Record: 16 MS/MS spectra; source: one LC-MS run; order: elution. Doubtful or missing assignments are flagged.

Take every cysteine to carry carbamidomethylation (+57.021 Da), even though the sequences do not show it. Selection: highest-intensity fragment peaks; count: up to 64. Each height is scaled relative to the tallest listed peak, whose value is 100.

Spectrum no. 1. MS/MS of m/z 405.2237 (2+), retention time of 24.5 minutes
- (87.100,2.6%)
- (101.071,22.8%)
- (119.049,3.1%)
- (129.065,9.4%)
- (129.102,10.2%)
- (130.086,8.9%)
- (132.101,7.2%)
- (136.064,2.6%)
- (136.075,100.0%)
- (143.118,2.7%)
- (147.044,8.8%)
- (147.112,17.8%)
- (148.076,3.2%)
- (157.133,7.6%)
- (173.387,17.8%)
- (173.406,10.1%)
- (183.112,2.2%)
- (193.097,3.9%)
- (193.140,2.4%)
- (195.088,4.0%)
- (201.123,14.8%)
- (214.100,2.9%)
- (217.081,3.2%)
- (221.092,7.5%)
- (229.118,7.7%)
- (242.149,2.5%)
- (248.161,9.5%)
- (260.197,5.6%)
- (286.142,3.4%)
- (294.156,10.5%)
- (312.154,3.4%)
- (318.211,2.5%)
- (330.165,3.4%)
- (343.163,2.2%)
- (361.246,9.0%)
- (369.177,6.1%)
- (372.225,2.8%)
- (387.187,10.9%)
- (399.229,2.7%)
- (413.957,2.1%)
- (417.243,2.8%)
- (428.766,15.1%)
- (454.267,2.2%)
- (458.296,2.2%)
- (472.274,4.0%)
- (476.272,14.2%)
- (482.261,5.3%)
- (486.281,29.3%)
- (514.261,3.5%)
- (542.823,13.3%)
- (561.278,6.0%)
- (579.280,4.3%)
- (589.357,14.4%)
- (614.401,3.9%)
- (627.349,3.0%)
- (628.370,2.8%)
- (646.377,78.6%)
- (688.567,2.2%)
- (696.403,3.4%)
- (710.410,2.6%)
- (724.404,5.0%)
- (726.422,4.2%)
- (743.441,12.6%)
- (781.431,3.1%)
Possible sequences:
#1 YGIDTIK, 99%
Matched peaks: 136.08 [Y immonium], 646.38 [y6], 147.11 [y1], 201.12 [int. ID-CO], 589.36 [y5], 476.27 [y4], 387.19 [int. GIDT], 129.10 [y1-H2O], 361.25 [y3], 130.09 [y1-NH3], 229.12 [int. ID], 221.09 [b2], 260.20 [y2], 193.10 [a2], 330.17 [int. IDT], 312.15 [int. IDT-H2O], 286.14 [int. GID], 217.08 [int. DT], 628.37 [y6-H2O]

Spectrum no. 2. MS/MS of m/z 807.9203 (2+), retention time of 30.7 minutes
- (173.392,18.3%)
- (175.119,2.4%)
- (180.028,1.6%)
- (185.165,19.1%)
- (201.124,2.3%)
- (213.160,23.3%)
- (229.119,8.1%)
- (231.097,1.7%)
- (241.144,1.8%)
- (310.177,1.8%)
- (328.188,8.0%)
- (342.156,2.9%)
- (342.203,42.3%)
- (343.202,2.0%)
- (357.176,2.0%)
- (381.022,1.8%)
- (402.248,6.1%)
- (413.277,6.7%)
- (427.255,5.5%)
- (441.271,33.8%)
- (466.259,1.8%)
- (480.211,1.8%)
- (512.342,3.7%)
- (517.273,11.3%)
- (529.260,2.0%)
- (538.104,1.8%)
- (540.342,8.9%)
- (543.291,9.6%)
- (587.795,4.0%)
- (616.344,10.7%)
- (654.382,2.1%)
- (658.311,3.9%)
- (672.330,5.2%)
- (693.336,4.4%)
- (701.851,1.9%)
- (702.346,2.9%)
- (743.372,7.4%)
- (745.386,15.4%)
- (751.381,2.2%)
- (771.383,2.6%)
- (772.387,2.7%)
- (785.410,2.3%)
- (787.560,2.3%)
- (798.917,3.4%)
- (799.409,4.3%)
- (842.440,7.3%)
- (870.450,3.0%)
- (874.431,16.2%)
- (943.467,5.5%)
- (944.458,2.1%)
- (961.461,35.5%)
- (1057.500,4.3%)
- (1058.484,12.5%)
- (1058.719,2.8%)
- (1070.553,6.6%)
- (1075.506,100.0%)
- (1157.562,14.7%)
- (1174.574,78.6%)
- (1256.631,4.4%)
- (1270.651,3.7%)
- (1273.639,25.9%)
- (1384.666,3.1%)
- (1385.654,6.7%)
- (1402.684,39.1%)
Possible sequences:
#1 IVEVVNSEEVDNLR, 99%
Matched peaks: 1075.51 [y9], 1174.57 [y10], 342.20 [b3], 1402.68 [y12], 961.46 [y8], 441.27 [b4], 1273.64 [y11], 213.16 [b2], 185.17 [a2], 874.43 [y7], 745.39 [y6], 1058.48 [y9-NH3], 517.27 [y4], 616.34 [y5], 540.34 [b5], 229.12 [int. VE], 328.19 [int. VEV], 413.28 [a4], 1385.65 [y12-NH3], 402.25 [y3], 427.26 [int. VEVV], 693.34 [y12-NH3++], 1256.63 [y11-NH3], 799.41 [precursor-NH3++], 1057.50 [y9-H2O], 587.80 [y10++], 512.34 [a5], 798.92 [precursor-H2O++], 1384.67 [y12-H2O], 870.45 [b8], 702.35 [y12++ M+1], 175.12 [y1], 201.12 [int. VE-CO], 751.38 [y13++], 654.38 [b6], 701.85 [y12++], 310.18 [int. VEV-H2O]

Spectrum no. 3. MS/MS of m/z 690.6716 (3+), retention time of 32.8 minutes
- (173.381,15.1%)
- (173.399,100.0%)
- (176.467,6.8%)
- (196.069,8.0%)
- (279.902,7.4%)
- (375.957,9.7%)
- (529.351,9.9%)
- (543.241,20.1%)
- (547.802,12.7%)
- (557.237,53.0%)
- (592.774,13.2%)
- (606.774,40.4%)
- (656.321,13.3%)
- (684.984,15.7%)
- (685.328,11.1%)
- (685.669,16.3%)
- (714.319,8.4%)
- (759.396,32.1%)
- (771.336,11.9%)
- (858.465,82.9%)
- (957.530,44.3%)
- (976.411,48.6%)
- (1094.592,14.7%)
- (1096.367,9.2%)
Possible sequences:
#1 GQRDDEFQHVVDDIQLR, 90%
Matched peaks: 858.47 [y7], 557.24 [b9++], 976.41 [b8], 957.53 [y8], 606.77 [b10++], 759.40 [y6], 684.98 [precursor-NH3+++], 1094.59 [y9], 547.80 [y9++], 771.34 [b13++], 529.35 [y4]

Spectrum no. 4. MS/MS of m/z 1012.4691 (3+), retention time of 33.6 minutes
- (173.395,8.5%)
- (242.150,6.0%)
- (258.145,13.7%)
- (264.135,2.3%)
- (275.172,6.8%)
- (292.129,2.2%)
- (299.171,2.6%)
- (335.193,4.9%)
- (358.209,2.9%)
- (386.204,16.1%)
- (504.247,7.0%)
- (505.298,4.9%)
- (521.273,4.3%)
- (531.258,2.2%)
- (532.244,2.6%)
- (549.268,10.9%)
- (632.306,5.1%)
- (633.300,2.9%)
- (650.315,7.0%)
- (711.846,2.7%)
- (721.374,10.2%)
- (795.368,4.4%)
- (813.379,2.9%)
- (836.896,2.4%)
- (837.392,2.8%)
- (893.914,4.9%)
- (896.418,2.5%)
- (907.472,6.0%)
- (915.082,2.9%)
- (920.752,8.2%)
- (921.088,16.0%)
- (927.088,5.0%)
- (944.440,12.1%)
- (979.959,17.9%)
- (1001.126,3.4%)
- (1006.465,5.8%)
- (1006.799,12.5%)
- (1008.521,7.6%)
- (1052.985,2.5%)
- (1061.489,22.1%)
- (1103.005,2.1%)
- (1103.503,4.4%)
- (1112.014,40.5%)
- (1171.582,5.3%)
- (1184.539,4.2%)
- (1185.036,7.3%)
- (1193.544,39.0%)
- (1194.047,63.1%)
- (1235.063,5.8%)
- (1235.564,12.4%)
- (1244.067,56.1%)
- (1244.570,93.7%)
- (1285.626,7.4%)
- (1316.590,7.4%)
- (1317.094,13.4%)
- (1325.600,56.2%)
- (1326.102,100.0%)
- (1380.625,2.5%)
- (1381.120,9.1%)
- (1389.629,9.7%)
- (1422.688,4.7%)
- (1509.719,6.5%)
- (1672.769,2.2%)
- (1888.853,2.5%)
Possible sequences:
#1 SGLQYTYTYATNYSHNYTSVSEGLTSK, 99%
Matched peaks: 1326.10 [y23++ M+1], 1244.57 [y22++ M+1], 1194.05 [y21++ M+1], 1325.60 [y23++], 1244.07 [y22++], 1112.01 [y20++], 1193.54 [y21++], 1061.49 [y19++], 979.96 [y18++], 386.20 [b4], 258.15 [b3], 1317.09 [y23-NH3++], 1006.80 [precursor-NH3+++], 1235.56 [y22-NH3++], 944.44 [y17++], 549.27 [b5], 721.37 [y7], 1389.63 [y24++], 1381.12 [y24-NH3++], 1008.52 [y10], 1316.59 [y23-H2O++], 1285.63 [y12], 1185.04 [y21-NH3++], 650.32 [b6], 1509.72 [y14], 907.47 [y9], 242.15 [int. LQ], 1006.47 [precursor-H2O+++], 1235.06 [y22-H2O++], 1171.58 [y11], 632.31 [b6-H2O], 335.19 [y3], 505.30 [y5], 893.91 [y16++], 1422.69 [y13], 795.37 [b7-H2O], 1103.50 [y20-NH3++], 521.27 [a5], 1184.54 [y21-H2O++], 358.21 [a4], 813.38 [b7], 837.39 [y15++ M+1], 711.85 [y13++], 532.24 [b5-NH3], 299.17 [int. GLQ], 1052.99 [y19-NH3++], 1380.63 [y24-H2O++], 896.42 [b8-H2O], 836.90 [y15++], 264.14 [int. QY-CO], 292.13 [int. QY], 1672.77 [y15], 531.26 [b5-H2O], 1103.01 [y20-H2O++]

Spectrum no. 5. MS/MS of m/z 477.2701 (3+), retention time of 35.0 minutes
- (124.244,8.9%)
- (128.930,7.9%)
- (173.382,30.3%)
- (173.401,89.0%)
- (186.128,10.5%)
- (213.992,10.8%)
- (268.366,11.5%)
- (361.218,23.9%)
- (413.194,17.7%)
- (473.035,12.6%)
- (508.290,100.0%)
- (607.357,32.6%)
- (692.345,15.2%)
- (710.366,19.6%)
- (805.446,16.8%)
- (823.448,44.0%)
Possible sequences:
#1 GFAHPVTLVFSVR, 90%
Matched peaks: 508.29 [y4], 823.45 [b8], 607.36 [y5], 361.22 [y3], 710.37 [b7], 413.19 [b4], 692.35 [b7-H2O]

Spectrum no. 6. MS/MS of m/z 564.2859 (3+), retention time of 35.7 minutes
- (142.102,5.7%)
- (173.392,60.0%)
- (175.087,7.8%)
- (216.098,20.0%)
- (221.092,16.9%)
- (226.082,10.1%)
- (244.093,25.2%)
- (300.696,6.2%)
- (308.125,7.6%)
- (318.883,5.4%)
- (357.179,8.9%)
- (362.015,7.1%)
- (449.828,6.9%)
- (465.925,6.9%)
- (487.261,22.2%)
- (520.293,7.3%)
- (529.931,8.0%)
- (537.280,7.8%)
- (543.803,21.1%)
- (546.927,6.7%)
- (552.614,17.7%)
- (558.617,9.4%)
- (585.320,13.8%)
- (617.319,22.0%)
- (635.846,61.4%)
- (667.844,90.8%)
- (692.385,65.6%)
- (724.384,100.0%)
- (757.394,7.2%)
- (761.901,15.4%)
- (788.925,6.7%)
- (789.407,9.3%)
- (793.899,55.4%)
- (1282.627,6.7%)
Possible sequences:
#1 NELTM(ox)IAEIAERER, 90%
Matched peaks: 724.38 [y12++], 667.84 [y11++], 692.39 [y12-CH4SO++], 635.85 [y11-CH4SO++], 244.09 [b2], 487.26 [y8++], 617.32 [y10++], 543.80 [y9++], 216.10 [a2], 585.32 [y10-CH4SO++], 226.08 [b2-H2O], 558.62 [precursor-NH3+++], 357.18 [b3]

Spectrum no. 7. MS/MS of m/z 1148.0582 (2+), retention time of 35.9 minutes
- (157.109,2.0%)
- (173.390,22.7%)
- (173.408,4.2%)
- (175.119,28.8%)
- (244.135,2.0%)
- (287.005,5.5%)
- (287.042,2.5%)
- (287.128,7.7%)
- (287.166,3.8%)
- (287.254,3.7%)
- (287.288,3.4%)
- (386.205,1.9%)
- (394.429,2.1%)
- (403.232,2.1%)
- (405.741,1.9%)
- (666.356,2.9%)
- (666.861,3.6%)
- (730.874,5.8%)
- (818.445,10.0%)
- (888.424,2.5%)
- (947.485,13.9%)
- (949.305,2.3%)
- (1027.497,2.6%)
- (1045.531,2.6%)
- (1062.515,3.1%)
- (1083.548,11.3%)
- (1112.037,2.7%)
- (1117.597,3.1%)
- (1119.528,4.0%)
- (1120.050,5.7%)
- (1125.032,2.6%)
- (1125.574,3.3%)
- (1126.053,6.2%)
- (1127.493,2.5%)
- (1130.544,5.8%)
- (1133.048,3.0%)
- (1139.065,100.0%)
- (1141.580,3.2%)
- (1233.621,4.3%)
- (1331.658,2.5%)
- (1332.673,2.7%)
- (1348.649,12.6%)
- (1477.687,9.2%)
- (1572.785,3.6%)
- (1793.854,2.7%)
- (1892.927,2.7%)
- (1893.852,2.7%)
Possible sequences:
#1 ELASASFEELRDESQTVIDR, 90%
Matched peaks: 1139.07 [precursor-H2O++], 175.12 [y1], 947.49 [y8], 1348.65 [b12], 1083.55 [y19++], 818.45 [y7], 1477.69 [b13], 730.87 [y12++], 1233.62 [b11], 666.86 [y11++ M+1], 1062.52 [y9], 666.36 [y11++], 1793.85 [b16], 1892.93 [b17], 888.42 [b16-H2O++], 403.23 [y3], 157.11 [y1-H2O], 386.21 [y3-NH3]

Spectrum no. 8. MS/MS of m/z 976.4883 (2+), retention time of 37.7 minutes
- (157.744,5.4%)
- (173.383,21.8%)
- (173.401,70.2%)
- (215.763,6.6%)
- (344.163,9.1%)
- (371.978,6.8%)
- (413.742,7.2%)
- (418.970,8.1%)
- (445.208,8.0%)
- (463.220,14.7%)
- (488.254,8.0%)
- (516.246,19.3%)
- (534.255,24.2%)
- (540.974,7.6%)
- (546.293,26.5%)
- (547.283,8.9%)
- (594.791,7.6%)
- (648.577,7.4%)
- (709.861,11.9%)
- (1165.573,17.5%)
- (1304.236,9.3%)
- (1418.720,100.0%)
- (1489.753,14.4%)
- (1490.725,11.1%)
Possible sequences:
#1 PTYTAPGVYVEEVPSSQK, 60%
#2 other, 40%
Matched peaks: 1418.72 [y13], 546.29 [y5], 534.26 [b5], 516.25 [b5-H2O], 1165.57 [y10], 463.22 [b4], 1489.75 [y14], 709.86 [y13++], 344.16 [b3-H2O], 445.21 [b4-H2O]

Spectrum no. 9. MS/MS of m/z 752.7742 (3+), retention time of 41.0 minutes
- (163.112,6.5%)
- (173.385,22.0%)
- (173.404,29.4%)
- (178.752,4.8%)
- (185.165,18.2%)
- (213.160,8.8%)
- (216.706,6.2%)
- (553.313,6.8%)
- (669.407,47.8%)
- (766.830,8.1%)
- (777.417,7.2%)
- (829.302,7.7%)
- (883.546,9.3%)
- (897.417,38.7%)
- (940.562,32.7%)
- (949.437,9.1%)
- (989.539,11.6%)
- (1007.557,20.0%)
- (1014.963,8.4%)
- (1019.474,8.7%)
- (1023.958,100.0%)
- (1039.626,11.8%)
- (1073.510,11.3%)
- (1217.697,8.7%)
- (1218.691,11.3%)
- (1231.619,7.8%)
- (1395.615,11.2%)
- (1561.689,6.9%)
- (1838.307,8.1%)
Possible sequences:
#1 IVNEHTVTLPLVGTLPNIVAR, 90%
Matched peaks: 669.41 [y6], 940.56 [y9], 1007.56 [b9], 185.17 [a2], 1039.63 [y10], 989.54 [b9-H2O], 1218.69 [b11 M+1], 883.55 [y8], 213.16 [b2], 1217.70 [b11]

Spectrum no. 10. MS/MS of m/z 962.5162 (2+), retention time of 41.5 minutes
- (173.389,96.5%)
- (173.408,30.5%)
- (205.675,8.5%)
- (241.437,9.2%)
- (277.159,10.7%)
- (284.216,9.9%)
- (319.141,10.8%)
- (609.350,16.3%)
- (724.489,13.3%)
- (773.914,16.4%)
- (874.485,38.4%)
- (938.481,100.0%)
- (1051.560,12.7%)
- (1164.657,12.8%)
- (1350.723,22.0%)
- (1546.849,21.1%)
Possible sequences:
#1 IYTPVGELLPGM(ox)SYLVR, 90%
Matched peaks: 938.48 [y8], 874.49 [y8-CH4SO], 1350.72 [y12], 1546.85 [y14], 773.91 [y14++], 1164.66 [y10], 1051.56 [y9], 277.16 [b2]

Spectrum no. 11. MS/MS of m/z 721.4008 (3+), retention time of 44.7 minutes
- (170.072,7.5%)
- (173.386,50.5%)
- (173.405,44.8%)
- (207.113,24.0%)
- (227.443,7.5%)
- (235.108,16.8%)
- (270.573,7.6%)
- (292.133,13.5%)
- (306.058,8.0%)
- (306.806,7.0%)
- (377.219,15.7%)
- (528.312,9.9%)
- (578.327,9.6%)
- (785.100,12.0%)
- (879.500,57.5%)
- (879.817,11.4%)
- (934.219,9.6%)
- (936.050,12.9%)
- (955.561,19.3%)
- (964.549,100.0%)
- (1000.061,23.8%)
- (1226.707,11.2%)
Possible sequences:
#1 YAGIGDVFIATVKDALPGAGVK, 90%
Matched peaks: 964.55 [y20++], 879.50 [y18++], 207.11 [a2], 1000.06 [y21++], 955.56 [y10], 235.11 [b2], 292.13 [b3], 936.05 [y19++], 1226.71 [y13], 528.31 [y6]

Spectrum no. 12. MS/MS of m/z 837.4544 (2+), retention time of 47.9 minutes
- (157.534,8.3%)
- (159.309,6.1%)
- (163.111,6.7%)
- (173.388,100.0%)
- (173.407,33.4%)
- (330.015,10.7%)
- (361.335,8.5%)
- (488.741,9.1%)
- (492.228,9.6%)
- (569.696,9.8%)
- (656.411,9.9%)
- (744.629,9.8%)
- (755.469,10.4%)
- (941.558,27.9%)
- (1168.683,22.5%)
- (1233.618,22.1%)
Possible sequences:
#1 AFASEGGLWVALLSPR, 90%
Matched peaks: 941.56 [y8], 1168.68 [y11], 755.47 [y7], 656.41 [y6]

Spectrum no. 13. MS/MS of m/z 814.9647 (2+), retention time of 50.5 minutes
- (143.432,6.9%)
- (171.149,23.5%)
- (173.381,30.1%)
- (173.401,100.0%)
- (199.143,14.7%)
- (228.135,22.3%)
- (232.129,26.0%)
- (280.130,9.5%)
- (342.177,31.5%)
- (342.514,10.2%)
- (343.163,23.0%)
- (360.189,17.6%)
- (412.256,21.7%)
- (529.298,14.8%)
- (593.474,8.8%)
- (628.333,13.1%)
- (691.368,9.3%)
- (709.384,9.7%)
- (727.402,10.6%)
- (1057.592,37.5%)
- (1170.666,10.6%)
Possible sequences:
#1 VVSTTASVLQALVQNV, 90%
Matched peaks: 1057.59 [b11], 342.18 [y3-H2O], 232.13 [y2], 171.15 [a2], 343.16 [y3-NH3], 412.26 [int. VLQA], 360.19 [y3], 199.14 [b2], 628.33 [b7-H2O], 1170.67 [b12], 727.40 [b8-H2O]

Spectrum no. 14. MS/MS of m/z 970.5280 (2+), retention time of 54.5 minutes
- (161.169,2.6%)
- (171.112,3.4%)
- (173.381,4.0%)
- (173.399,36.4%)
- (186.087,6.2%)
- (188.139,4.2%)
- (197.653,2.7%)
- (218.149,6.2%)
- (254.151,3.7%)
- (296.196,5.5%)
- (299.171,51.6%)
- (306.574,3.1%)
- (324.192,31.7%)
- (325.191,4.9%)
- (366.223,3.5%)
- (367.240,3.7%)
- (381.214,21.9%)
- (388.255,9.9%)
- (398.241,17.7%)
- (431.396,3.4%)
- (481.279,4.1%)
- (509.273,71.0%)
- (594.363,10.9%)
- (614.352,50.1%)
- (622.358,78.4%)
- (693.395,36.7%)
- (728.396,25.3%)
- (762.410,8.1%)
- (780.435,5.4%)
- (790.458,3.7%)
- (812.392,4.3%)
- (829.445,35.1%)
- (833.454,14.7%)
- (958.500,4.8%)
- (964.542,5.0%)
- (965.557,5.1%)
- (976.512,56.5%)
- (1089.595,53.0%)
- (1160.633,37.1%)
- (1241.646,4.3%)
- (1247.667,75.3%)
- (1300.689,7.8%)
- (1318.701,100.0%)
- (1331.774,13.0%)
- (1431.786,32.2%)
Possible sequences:
#1 (pyro)-QVLGQIASALFTNPEGLAK, 99%
Matched peaks: 1318.70 [y13], 622.36 [b6], 1247.67 [y12], 509.27 [b5], 976.51 [y9], 1089.60 [y10], 299.17 [int. LGQ], 614.35 [y6], 1160.63 [y11], 693.40 [b7], 829.45 [y8], 1431.79 [y14], 324.19 [b3], 728.40 [y7], 381.21 [b4], 398.24 [int. VLGQ], 833.45 [b9-H2O], 594.36 [a6], 388.26 [y4], 762.41 [b8-H2O], 1300.69 [y13-H2O], 186.09 [int. GQ], 218.15 [y2], 296.20 [a3], 964.54 [b10], 958.50 [y9-H2O], 481.28 [a5], 171.11 [int. LG]

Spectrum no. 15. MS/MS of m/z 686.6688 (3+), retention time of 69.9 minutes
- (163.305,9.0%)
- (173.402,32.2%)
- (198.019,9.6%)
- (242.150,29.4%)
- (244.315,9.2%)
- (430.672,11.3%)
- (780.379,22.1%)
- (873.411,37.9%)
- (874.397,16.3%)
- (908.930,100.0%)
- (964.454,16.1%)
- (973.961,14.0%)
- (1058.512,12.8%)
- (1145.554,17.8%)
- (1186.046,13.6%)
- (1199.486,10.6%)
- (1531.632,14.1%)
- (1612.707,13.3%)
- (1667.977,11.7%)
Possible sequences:
#1 LQAGEGEEVSGYLHVQADR, 60%
#2 other, 40%
Matched peaks: 908.93 [y17++], 873.41 [y16++], 242.15 [b2], 780.38 [y14++], 964.45 [y18-NH3++]

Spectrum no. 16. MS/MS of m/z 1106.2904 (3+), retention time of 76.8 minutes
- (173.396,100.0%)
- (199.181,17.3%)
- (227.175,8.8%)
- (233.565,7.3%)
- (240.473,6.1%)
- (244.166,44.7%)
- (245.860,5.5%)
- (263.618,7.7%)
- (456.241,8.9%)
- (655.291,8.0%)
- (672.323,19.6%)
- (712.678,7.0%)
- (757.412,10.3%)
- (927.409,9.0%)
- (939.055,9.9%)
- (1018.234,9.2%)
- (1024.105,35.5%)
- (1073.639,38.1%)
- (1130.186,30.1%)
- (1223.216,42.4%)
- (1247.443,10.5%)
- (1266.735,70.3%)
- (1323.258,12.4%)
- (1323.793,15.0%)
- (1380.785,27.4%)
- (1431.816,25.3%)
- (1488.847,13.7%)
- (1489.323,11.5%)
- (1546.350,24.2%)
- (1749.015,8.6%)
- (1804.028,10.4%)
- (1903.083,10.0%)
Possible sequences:
#1 LLNDTDISWLVGLVVTAIAYLLITRGFDPK, 90%
Matched peaks: 1266.74 [y23++], 244.17 [y2], 1223.22 [y22++], 1073.64 [y20++], 1024.11 [y19++], 1130.19 [y21++], 1380.79 [y25++], 672.32 [b6], 199.18 [a2], 1488.85 [y27++], 1323.26 [y24++], 939.06 [y17++], 456.24 [b4], 227.18 [b2], 655.29 [b6-NH3]

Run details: Source species: Ferrimicrobium acidiphilum DSM 19497. The sample: run type: fraction series; strain: DSM 19497; material: cells; fraction: basic reverse phase fraction 06. The peptides come from proteins digested with trypsin. The peptide ions were fragmented by HCD; the mass spectrometer was Orbitrap Fusion.